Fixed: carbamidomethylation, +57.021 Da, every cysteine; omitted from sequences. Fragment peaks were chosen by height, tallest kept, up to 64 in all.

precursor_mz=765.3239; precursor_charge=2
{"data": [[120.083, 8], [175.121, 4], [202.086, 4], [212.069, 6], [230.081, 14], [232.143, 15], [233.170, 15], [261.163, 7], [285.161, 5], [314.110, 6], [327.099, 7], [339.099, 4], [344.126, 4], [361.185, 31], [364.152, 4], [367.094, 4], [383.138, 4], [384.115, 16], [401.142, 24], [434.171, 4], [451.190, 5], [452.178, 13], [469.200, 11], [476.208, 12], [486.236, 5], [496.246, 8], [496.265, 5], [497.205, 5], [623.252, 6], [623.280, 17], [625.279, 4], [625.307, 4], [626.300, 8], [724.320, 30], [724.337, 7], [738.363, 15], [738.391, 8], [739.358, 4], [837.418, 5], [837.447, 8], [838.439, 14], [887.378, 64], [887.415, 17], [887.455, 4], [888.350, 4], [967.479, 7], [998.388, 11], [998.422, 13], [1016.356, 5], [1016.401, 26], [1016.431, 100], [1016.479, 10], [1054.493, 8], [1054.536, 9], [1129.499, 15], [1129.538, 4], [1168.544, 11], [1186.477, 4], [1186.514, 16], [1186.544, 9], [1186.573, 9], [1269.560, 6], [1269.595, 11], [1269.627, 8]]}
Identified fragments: [(1016.431, "y8"), (887.378, "y7"), (361.185, "y3"), (724.320, "y6"), (401.142, "b4"), (623.280, "y5"), (384.115, "b4-NH3"), (232.143, "y2"), (1129.499, "y9"), (230.081, "b2"), (998.422, "y8-H2O"), (476.208, "y4"), (1168.544, "y10-H2O"), (1186.544, "y10"), (120.083, "imm. F"), (327.099, "b3-NH3"), (212.069, "b2-H2O"), (285.161, "internal-NGI"), (497.205, "b5-NH3"), (364.152, "internal-TFD"), (625.279, "b6-H2O"), (344.126, "b3"), (175.121, "y1"), (202.086, "a2"), (383.138, "b4-H2O")]
Putative peptide: DNNGIEYTFDEGR
How sure: confident
Not ruled out: none in contention
PTMs: none; Precursor mass error: -6.4 ppm; Explained intensity: 56%; Bonds covered: 11 of 12; Measured neutral mass: 1528.633 Da; Residues whose order the peaks leave open: D1-N2

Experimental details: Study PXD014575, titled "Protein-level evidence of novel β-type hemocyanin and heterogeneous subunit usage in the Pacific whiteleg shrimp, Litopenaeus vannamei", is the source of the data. Source species: Penaeus vannamei. The sample: material: hemolymph. The sample was digested using trypsin. The data come from TripleTOF 5600.